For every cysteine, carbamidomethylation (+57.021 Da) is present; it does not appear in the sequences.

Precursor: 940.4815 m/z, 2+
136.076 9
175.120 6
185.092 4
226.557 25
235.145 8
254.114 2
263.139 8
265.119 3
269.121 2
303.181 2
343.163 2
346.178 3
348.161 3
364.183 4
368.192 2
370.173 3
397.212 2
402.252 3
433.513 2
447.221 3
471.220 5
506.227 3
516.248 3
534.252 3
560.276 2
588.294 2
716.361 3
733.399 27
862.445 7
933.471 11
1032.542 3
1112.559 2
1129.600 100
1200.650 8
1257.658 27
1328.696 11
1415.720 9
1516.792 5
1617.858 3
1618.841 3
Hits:
#1 VYTTSAGAPVAEPYAVQR 99%
Mods: none
Theoretical neutral mass: 1878.9476 Da
Precursor error: +0.5 ppm
Bond coverage: 14 of 17
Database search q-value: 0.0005
Peptide ends: one end was not made by the enzyme
Stretches of unproven order: V1-Y2, P13-A15
Assignments:
- y10, 1129.600
- y6, 733.399
- y12, 1257.658
- y13, 1328.696
- y8, 933.471
- y14, 1415.720
- imm Y, 136.076
- b2, 263.139
- a2, 235.145
- y11, 1200.650
- y7, 862.445
- y1, 175.120
- y15, 1516.792
- b3, 364.183
- y9, 1032.542
- b5-H2O, 534.252
- y6-NH3, 716.361
- y3, 402.252
- b3-H2O, 346.178
- b4-H2O, 447.221
- YT internal, 265.119
- y10-NH3, 1112.559
- y2, 303.181

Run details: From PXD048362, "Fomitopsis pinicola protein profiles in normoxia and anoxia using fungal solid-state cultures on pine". Sample from Fomitopsis pinicola. Proteins were proteolysed with trypsin. Which instrument? Orbitrap Exploris 480.